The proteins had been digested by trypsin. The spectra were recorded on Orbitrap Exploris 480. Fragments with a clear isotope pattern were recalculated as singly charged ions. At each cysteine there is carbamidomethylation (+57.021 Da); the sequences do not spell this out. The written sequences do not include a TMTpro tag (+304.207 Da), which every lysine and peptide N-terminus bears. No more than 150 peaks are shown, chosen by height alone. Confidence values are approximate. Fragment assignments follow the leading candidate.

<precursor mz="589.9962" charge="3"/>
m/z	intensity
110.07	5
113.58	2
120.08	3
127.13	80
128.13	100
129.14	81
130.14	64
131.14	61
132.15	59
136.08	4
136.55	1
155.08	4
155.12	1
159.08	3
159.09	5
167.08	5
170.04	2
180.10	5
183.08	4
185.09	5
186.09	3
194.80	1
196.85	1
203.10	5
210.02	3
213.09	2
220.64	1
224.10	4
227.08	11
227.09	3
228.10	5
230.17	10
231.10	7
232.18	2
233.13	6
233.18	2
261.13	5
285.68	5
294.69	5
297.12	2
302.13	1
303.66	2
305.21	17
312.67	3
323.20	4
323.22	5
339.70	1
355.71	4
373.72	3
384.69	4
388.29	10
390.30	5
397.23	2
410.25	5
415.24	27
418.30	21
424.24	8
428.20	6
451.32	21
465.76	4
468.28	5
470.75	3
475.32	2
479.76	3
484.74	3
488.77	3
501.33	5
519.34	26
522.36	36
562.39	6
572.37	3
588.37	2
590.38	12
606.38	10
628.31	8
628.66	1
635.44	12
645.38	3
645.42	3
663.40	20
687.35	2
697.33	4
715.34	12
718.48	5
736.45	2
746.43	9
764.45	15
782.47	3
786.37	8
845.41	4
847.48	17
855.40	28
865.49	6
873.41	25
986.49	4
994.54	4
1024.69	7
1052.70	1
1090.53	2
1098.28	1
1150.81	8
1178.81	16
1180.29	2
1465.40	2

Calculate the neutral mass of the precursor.
1766.967 Da, the result of (m/z minus 1.00728) times 3.

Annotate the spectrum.
y1 +K: 451.32
y2 +A: 522.36
y3 +L: 635.44
y4 +M[Oxidation]: 782.47
b1 +Y: 468.28
b2 +C: 628.31
b3 +S: 715.34
b4 +A: 786.37
b5 +S: 873.41
b6 +I: 986.49
y4-CH4SO: 718.48
b3-H2O: 697.33
b5-H2O: 855.40
a3: 687.35
a5: 845.41
imm Y: 136.08
whole tag: 305.21
tag reporter: 127.13
tag reporter: 128.13
tag reporter: 129.14
tag reporter: 130.14
tag reporter: 131.14
tag reporter: 132.15

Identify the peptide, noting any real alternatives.
YCSASIM[Oxidation]LAK, probability 90%

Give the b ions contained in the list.
b1, b2, b3, b4, b5 and b6.

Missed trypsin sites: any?
The peptide contains none.